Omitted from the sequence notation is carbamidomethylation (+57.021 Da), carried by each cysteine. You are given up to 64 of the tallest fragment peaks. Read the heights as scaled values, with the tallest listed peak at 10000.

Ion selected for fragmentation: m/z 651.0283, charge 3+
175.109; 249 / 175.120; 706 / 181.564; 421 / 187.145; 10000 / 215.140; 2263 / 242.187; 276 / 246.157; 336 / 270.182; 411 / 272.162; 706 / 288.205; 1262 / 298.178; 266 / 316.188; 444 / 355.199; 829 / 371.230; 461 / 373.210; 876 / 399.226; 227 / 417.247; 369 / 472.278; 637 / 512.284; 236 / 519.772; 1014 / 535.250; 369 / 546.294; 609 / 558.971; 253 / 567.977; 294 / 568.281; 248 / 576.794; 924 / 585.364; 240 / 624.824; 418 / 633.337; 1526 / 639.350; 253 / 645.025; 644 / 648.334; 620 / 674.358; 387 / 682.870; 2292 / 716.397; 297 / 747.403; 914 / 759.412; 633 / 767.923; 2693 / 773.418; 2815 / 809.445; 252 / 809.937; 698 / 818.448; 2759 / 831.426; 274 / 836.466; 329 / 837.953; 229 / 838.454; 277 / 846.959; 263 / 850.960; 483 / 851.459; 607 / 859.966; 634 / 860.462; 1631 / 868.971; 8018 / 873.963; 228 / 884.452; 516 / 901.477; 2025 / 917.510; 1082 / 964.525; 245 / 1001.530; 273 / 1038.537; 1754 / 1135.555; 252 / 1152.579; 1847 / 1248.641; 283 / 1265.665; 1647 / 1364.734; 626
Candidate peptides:
1. TLTTK(ac)VLNHQGK(ac)EEIR [90%]
Molecular formula: C84H143N25O28
Backbone bonds with an ion: 13 of 15
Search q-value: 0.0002
Order taken from the database: T1-L2, T4-K5
Peak annotations:
y1 +R: 175.12
y2 +I: 288.21
y3 +E: 417.25
y4 +E: 546.29
y5 +K(ac): 716.40
y6 +G: 773.42
y7 +Q: 901.48
y8 +H: 1038.54
y8(2+): 519.77
y9 +N: 1152.58
y9(2+): 576.79
y10 +L: 1265.67
y10(2+): 633.34
y11 +V: 1364.73
y11(2+): 682.87
y13(2+) +TK(ac): 818.45
y14(2+) +T: 868.97
b2 +TL: 215.14
b3 +T: 316.19
b13(2+): 767.92
y7-17: 884.45
y9-17: 1135.56
y9-17(2+): 568.28
y10-17: 1248.64
y10-17(2+): 624.82
y11-17(2+): 674.36
y13-18(2+): 809.45
y13-17(2+): 809.94
y14-18(2+): 859.97
y14-17(2+): 860.46
b3-18: 298.18
b4-18: 399.23
b13-17(2+): 759.41
a2: 187.15
p-18(3+): 645.03
K(ac)V-28 internal: 242.19
K(ac)V internal: 270.18
TK(ac) internal: 272.16
TTK(ac)-18 internal: 355.20
TK(ac)V internal: 371.23
TTK(ac) internal: 373.21
TTK(ac)V internal: 472.28

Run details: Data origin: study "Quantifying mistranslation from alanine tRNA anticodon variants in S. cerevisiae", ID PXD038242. Derived from Saccharomyces cerevisiae. Protease: trypsin. The spectra come from Orbitrap Eclipse, and fragmentation was by HCD.